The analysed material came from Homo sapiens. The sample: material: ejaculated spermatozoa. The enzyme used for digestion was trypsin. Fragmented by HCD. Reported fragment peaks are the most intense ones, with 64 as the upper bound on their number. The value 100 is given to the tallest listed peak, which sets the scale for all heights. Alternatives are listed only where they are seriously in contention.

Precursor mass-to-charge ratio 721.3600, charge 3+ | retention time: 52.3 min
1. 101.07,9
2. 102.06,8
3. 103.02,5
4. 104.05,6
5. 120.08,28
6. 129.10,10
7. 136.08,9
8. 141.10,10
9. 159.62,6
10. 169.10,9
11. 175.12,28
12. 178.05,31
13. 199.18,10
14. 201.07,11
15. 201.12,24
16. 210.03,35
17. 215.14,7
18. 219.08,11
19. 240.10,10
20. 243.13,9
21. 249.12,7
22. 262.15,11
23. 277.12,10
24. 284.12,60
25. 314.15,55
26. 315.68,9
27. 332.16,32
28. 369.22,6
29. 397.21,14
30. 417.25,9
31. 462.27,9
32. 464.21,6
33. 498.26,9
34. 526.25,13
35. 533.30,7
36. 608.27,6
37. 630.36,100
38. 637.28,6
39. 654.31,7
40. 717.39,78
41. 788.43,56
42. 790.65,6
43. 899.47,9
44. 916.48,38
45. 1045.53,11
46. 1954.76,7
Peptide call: MSLIFEPADLEQASPATVSR
Probability correct: 0.90
Modifications: none
Formula: C94H152N24O32S
Calculated monoisotopic mass: 2161.0725 Da
Precursor error: -6.6 ppm
Share of listed intensity explained: 80%
Backbone bonds with an ion: 11 of 19
Protein match: Dynein axonemal heavy chain 3 (DNAH3, Q8TD57)
Protein positions: 1828-1847
Taxon: Homo sapiens
Peaks accounted for:
ion	m/z
imm Q	101.07
imm E	102.06
imm M	104.05
imm F	120.08
int. PA-CO	141.10
int. PA	169.10
y1	175.12
b2-H2O	201.07
int. SL	201.12
int. LE-CO	215.14
b2	219.08
int. LE	243.13
int. FE-CO	249.12
y2	262.15
int. FE	277.12
int. PAD	284.12
b3-H2O	314.15
y6(2+)	315.68
b3	332.16
int. PATV	369.22
int. PADL	397.21
y4	462.27
int. PADLE	526.25
y5	533.30
y6	630.36
y7	717.39
y8	788.43
y9-NH3	899.47
y9	916.48
y10	1045.53